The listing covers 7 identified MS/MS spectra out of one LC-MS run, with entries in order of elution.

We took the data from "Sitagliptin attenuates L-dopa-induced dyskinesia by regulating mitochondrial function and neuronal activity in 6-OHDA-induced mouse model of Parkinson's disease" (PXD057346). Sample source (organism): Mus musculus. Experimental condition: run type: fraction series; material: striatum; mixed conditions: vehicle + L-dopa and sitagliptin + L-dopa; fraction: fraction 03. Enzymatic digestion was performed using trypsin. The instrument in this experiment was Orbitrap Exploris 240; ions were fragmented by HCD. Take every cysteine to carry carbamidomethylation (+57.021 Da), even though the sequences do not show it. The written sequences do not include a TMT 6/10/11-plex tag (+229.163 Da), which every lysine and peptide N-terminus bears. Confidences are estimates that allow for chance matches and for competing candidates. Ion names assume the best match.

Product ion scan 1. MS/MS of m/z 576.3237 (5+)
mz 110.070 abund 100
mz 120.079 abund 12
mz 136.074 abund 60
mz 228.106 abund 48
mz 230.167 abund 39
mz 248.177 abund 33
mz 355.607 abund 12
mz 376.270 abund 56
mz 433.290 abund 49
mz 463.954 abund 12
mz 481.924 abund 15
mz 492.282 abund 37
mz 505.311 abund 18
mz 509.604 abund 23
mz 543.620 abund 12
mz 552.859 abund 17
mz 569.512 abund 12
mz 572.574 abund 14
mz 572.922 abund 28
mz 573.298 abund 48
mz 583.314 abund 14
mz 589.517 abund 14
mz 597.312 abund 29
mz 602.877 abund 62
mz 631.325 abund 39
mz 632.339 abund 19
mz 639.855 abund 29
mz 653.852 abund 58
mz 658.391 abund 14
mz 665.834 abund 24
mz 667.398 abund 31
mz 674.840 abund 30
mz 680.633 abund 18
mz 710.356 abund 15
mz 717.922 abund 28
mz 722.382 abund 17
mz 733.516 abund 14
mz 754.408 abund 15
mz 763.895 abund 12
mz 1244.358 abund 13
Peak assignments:
376.270 y1
733.516 y2
602.877 y6^2
667.398 y7^2
717.922 y8^2
573.298 b3
597.312 b8^2
653.852 b9^2
722.382 b10^2
481.924 b10^3
658.391 y7-18^2
763.895 b11-18^2
572.922 parent-17^5
110.070 imm H
136.074 imm Y
230.167 intact tag
Sequences that fit:
* DLDYTRTVLHTETEIQKK - 90%
Modifications: only the fixed ones
Theoretical neutral mass: 2876.6216 Da
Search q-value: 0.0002
From protein: Guanine nucleotide exchange protein SMCR8 (Smcr8, Q3UMB5)
Position in protein: 201-218
Measured neutral mass: 2876.582 Da
Order not shown by the fragments: D1-D3, Y4-V8, T13-Q16

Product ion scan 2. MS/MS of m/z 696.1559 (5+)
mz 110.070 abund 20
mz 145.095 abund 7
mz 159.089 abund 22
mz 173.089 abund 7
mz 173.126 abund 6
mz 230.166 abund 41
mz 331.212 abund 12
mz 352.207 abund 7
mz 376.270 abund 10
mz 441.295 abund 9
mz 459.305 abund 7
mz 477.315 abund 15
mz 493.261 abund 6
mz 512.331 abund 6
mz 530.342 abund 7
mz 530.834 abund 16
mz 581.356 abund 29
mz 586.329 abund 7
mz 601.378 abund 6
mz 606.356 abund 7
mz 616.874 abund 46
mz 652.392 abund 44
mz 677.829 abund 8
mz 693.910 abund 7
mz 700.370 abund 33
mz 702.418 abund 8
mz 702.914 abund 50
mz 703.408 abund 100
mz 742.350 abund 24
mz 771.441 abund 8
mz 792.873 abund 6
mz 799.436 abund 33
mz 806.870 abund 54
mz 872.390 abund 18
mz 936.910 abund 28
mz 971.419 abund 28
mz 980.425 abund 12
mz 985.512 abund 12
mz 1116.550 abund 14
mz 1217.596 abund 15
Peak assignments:
376.270 y1
477.315 y2
606.356 y3
703.408 y4
352.207 y4^2
530.834 y5^2
581.356 y6^2
616.874 y7^2
652.392 y8^2
702.914 y9^2
331.212 b1
586.329 b4
700.370 b5
799.436 b6
985.512 b7
1116.550 b8
1217.596 b9
677.829 b10^2
742.350 b11^2
806.870 b12^2
872.390 b13^2
936.910 b14^2
980.425 b15^2
459.305 y2-18
693.910 y9-18^2
971.419 b15-18^2
771.441 a6
145.095 internal TA-28
173.089 internal TA
512.331 internal ATK-18
530.342 internal ATK
601.378 internal AATK
110.070 imm H
159.089 imm W
230.166 intact tag
Sequences that fit:
* TPTGNVWMTHEEMESLTAATKPETK - 99%
Modifications: only the fixed ones
Theoretical neutral mass: 3475.7936 Da
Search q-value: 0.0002
From protein: Liprin-alpha-3 (Ppfia3, P60469)
Position in protein: 915-939
Measured neutral mass: 3475.743 Da
Order not shown by the fragments: P2-G4

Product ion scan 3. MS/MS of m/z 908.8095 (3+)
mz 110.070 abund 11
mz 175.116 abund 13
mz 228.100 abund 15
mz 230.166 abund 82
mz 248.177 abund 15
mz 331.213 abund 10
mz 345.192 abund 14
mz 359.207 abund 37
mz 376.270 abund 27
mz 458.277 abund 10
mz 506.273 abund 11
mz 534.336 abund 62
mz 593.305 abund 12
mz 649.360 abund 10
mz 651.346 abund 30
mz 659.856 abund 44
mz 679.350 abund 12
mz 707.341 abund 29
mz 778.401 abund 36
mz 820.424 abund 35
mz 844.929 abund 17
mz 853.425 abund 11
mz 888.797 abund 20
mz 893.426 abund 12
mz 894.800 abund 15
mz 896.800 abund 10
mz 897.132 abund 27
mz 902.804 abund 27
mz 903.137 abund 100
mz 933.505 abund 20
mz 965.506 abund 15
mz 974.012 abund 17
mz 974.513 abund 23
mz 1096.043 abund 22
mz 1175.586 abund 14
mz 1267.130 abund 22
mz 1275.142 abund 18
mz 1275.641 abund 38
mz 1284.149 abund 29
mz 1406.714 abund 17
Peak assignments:
376.270 y1
534.336 y3
649.360 y4
778.401 y5
893.426 y6
659.856 y9^2
359.207 b1
506.273 b2
593.305 b3
707.341 b4
820.424 b5
933.505 b6
1406.714 b11
974.012 b15^2
1096.043 b17^2
651.346 y9-17^2
965.506 b15-17^2
331.213 a1
679.350 a4
902.804 parent-18^3
903.137 parent-17^3
230.166 intact tag
974.513 b15^2+i
Sequences that fit:
* EFSNLISLGTDRRLDEDSAK - 90%
Modifications: only the fixed ones
Theoretical neutral mass: 2723.4496 Da
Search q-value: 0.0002
From protein: Liprin-alpha-3 (Ppfia3, P60469)
Position in protein: 1103-1122
Measured neutral mass: 2723.407 Da
Order not shown by the fragments: S7-D11, R12-L14, S18-A19

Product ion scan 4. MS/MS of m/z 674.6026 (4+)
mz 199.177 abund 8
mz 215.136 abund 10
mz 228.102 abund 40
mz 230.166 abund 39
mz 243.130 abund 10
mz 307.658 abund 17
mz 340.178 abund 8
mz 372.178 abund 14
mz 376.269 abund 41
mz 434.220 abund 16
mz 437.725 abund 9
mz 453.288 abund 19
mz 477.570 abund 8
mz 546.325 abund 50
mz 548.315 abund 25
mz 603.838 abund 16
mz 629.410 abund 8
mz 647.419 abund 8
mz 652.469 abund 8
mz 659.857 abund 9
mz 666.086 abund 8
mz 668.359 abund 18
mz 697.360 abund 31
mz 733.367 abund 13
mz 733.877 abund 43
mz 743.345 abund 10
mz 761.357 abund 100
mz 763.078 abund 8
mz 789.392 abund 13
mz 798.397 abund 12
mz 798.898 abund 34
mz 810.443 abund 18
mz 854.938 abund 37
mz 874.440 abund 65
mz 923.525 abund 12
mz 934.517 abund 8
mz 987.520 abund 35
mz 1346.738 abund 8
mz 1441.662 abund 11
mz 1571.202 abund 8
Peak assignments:
376.269 y1
548.315 y3
453.288 y4^2
546.325 y5^2
603.838 y6^2
668.359 y7^2
733.877 y8^2
798.397 y9^2
854.938 y10^2
434.220 b2
761.357 b5
874.440 b6
987.520 b7
789.392 y9-18^2
697.360 b5-64
743.345 b5-18
810.443 b6-64
923.525 b7-64
733.367 a5
215.136 internal EL-28
243.130 internal EL
230.166 intact tag
Sequences that fit:
* M(+15.99)GPTELLIEMEDWKGDK - 99%
Modifications: oxidation on M1
Theoretical neutral mass: 2694.4217 Da
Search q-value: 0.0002
From protein: Fibrinogen beta chain (Fgb, Q8K0E8)
Position in protein: 325-341
Measured neutral mass: 2694.381 Da
Order not shown by the fragments: M1-G2, P3-E5, G15-D16

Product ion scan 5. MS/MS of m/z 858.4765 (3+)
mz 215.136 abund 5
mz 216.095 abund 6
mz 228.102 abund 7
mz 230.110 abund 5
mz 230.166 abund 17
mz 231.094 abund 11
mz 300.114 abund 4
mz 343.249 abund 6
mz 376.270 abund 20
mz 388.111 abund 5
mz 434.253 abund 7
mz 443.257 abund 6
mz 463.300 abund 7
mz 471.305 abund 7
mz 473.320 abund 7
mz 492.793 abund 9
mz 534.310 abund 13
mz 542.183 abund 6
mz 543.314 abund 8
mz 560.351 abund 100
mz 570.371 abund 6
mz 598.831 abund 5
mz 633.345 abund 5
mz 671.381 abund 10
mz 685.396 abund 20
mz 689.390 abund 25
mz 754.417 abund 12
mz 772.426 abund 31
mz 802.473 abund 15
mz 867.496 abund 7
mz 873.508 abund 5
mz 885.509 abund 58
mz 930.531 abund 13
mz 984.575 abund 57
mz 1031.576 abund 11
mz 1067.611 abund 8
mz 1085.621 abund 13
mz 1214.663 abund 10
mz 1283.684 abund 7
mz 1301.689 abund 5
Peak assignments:
376.270 y1
463.300 y2
560.351 y3
689.390 y4
802.473 y5
873.508 y6
930.531 y7
1031.576 y8
343.249 b1
471.305 b2
570.371 b3
685.396 b4
772.426 b5
885.509 b6
984.575 b7
1085.621 b8
1214.663 b9
1301.689 b10
671.381 y4-18
754.417 b5-18
867.496 b6-18
1067.611 b8-18
1283.684 b10-18
215.136 internal LT
216.095 internal SQ
230.110 internal TGA
231.094 internal TE
230.166 intact tag
Sequences that fit:
* LQVDSLVTESQLTGALEPSK - 99%
Modifications: only the fixed ones
Theoretical neutral mass: 2572.4365 Da
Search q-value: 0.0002
From protein: Nephrocystin-1 (Nphp1, Q9QY53)
Position in protein: 22-41
Measured neutral mass: 2572.408 Da
Order not shown by the fragments: Q11-L12

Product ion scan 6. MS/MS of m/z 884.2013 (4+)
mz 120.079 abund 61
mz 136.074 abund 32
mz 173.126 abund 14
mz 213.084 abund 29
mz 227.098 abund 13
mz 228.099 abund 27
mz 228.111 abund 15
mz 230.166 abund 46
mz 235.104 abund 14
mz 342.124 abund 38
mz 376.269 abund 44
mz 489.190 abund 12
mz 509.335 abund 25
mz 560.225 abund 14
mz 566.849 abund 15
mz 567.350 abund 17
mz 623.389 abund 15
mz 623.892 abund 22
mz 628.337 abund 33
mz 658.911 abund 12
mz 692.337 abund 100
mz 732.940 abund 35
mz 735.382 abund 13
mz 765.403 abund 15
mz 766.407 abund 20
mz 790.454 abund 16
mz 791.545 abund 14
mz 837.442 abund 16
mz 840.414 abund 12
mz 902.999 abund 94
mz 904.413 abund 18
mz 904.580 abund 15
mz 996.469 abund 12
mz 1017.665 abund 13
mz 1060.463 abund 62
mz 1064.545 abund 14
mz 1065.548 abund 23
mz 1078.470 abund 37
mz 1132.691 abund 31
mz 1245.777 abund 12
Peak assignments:
376.269 y1
904.580 y4
1017.665 y5
509.335 y5^2
1132.691 y6
566.849 y6^2
1245.777 y7
623.389 y7^2
658.911 y8^2
902.999 y12^2
692.337 b4
904.413 b6
1078.470 b8
628.337 b4-64
840.414 b6-64
1060.463 b8-18
213.084 internal DP
227.098 internal PE
342.124 internal PED
489.190 internal PEDF
560.225 internal PEDFA
120.079 imm F
136.074 imm Y
230.166 intact tag
567.350 y6^2+i
623.892 y7^2+i
Sequences that fit:
* LM(+15.99)SDPDSSIIDFYPEDFAIDLNGKK - 90%
Modifications: oxidation on M2
Theoretical neutral mass: 3532.8256 Da
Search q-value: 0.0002
From protein: 5'-3' exoribonuclease 2 (Xrn2, Q9DBR1)
Position in protein: 617-641
Measured neutral mass: 3532.776 Da
Order not shown by the fragments: L1-D4, P5-D6, I9-Y13, P14-F17, N22-K24

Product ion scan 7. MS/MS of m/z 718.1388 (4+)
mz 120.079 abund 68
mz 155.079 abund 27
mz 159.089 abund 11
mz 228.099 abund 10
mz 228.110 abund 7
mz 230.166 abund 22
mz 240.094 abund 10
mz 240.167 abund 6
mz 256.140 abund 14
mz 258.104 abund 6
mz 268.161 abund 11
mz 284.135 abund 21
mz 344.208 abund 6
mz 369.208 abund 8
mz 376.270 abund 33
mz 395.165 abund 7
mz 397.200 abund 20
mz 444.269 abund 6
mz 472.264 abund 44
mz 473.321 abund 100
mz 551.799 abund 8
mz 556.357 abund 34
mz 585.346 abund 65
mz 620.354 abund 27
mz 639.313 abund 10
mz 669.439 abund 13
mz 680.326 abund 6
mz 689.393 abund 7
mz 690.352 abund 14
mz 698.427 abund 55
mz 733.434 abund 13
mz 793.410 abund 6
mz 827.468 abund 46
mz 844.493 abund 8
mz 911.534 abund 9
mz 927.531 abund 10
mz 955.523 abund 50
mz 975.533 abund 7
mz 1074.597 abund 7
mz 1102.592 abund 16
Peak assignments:
376.270 y1
473.321 y2
620.354 y3
733.434 y4
975.533 y6
344.208 b1
472.264 b2
585.346 b3
698.427 b4
827.468 b5
955.523 b6
1102.592 b7
556.357 y3-64
669.439 y4-64
911.534 y6-64
444.269 a2
927.531 a6
1074.597 a7
155.079 internal PG
240.094 internal EQ-18
256.140 internal PW-28
258.104 internal EQ
268.161 internal PGI
284.135 internal PW
397.200 internal PGIE
639.313 internal PWLNQ
680.326 internal PGIEPW
120.079 imm F
159.089 imm W
230.166 intact tag
Sequences that fit:
* NQLLEQFPGIEPWLNQIM(+15.99)PK - 99%
Modifications: oxidation on M18
Theoretical neutral mass: 2868.5614 Da
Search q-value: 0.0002
From protein: Malignant T-cell-amplified sequence 1 (Mcts1, Q9DB27)
Position in protein: 27-46
Measured neutral mass: 2868.526 Da
Order not shown by the fragments: P8-L14, N15-Q16